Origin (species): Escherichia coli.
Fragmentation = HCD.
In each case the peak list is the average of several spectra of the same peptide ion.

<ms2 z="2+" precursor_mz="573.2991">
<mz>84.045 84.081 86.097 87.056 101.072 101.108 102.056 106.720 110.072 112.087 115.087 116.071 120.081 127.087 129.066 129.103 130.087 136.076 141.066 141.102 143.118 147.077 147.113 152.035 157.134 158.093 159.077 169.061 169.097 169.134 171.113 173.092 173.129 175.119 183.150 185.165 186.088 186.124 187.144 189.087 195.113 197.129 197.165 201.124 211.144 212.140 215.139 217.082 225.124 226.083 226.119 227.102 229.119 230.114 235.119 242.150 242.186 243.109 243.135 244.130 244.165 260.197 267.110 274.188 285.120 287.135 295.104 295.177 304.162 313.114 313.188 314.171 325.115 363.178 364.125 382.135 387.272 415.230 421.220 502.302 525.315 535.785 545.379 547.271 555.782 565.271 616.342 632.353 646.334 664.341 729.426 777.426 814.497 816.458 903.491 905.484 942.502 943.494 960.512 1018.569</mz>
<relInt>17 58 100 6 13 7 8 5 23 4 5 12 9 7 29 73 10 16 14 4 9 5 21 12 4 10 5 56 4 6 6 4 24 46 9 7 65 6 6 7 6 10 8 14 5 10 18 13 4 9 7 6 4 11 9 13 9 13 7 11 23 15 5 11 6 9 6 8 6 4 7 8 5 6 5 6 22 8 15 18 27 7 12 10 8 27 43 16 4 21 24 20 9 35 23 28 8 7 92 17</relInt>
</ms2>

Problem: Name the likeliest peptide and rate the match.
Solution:
#1 GQGSSLNDLVR 99%

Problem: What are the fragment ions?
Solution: y1 = 175.12, y2 = 274.19, y3 = 387.27, y4 = 502.30, y5 = 616.34, y6 = 729.43, y7 = 816.46, y8 = 903.49, y9 = 960.51, b2 = 186.09, b3 = 243.11, y9-H2O = 942.50, y9-NH3 = 943.49, y10-H2O^2 = 535.79, b2-NH3 = 169.06, b3-NH3 = 226.08, b4-NH3 = 313.11, a2 = 158.09, immonium Q-NH3 = 84.05, immonium L/I = 86.10, immonium N = 87.06, immonium Q = 101.07, immonium R-NH3 = 112.09

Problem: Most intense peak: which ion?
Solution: mz=86.097; ion=immonium L/I; description=the immonium ion of leucine or isoleucine

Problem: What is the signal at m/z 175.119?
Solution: The identity of the m/z 175.119 peak is y1: the last residue (R), charge 1+.

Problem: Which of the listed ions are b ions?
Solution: b2 and b3.

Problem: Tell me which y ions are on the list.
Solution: y1, y2, y3, y4, y5, y6, y7, y8 and y9.